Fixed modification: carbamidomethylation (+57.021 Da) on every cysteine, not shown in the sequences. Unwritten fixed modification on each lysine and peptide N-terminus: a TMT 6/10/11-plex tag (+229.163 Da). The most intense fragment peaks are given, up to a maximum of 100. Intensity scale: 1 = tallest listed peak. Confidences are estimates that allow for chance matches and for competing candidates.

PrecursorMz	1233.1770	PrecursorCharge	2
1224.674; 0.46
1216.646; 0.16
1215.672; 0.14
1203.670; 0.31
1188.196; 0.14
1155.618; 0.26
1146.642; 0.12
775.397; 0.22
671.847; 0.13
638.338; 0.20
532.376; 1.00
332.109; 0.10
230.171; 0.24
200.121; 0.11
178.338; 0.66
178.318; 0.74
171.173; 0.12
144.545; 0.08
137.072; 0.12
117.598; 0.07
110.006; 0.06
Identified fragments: 532.376 [y2] | 638.338 [b4] | 775.397 [b5] | 1224.674 [p-NH3^2] | 230.171 [cleaved tag]
Interpretation: SSFSHYSGLKHEDKR (60%)
Measured neutral mass: 2464.339 Da

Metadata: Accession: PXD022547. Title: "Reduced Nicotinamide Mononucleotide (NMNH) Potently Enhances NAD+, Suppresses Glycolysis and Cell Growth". Taxonomy: Homo sapiens. Sample conditions: material: cultured cells. Proteins were cut into peptides with trypsin. The mass spectrometer used was Orbitrap Fusion Lumos, with HCD as the fragmentation method.